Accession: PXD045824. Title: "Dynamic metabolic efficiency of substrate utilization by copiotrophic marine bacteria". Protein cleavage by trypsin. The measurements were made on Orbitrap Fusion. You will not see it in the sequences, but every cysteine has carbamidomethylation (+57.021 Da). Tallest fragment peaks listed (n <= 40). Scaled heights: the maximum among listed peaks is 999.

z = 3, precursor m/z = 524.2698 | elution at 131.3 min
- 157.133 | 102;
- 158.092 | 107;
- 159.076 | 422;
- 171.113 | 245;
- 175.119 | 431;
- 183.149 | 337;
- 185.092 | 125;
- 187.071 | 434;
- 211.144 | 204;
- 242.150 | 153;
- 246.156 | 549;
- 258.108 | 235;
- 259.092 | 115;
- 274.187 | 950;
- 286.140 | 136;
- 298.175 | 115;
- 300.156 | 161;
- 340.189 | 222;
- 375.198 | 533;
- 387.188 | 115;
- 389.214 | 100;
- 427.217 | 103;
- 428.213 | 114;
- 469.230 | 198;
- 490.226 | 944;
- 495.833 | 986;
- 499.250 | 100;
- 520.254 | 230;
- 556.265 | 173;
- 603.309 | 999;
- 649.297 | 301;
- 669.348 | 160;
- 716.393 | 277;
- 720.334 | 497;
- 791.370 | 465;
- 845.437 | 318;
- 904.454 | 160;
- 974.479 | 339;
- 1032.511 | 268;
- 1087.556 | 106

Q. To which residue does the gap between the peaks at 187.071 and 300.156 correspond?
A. Here the gap is 113.085, a match for leucine or isoleucine (L/I) with its residue mass of 113.084.

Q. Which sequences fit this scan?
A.
* DAISPIEEIIDEAR (firm)

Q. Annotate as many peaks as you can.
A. y5 = 603.309, y4 = 490.226, y2 = 246.156, y3 = 375.198, b2 = 187.071, y1 = 175.119, a2 = 159.076, y8 = 974.479, internal-PI-28 = 183.149, y7 = 845.437, y6 = 716.393, internal-PIE = 340.189, internal-PI = 211.144, internal-PIEE = 469.230, b3 = 300.156, internal-SP = 185.092, internal-EE = 259.092, b4 = 387.188, internal-ISP = 298.175, y1-17 = 158.092, y9 = 1087.556, internal-SPIE = 427.217

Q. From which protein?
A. 3,4-dihydroxy-2-butanone 4-phosphate synthase (ribB, Q5LSK6, Ruegeria pomeroyi), residues 15 to 28.